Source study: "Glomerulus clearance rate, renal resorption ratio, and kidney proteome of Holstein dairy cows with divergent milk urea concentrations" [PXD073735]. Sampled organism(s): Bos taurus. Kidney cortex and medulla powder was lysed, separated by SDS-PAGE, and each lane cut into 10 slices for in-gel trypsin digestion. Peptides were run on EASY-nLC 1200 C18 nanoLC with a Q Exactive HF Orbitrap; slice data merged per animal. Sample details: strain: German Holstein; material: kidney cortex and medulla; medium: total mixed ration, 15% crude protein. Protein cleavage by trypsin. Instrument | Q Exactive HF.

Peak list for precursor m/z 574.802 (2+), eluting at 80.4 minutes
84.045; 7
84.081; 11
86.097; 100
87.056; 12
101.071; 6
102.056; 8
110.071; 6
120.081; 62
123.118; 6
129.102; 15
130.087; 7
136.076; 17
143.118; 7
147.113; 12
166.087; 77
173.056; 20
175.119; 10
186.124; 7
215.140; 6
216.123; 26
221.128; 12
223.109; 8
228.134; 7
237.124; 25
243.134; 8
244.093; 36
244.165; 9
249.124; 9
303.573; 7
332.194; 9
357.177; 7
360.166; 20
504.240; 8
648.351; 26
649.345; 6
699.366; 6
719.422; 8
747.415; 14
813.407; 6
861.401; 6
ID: DGALTQLNVAF, 0.99
Chemical formula: C51H81N13O17
Calculated mass: 1147.5873 Da
Bonds covered: 7 of 10
Protein: NADPH--cytochrome P450 reductase (POR, Q3SYT8)
Taxon: Bos taurus
Peptide ends: one end was not made by the enzyme
Stretches of unproven order: D1-G2, T5-L7
Peak assignments: 84.045 is imm. Q-NH3 | 86.097 is imm. L/I | 87.056 is imm. N | 101.071 is imm. Q | 120.081 is imm. F | 166.087 is y1 | 173.056 is b2 | 215.140 is int. LT | 228.134 is int. LN | 237.124 is y2 | 244.093 is b3 | 357.177 is b4 | 699.366 is b7 | 813.407 is b8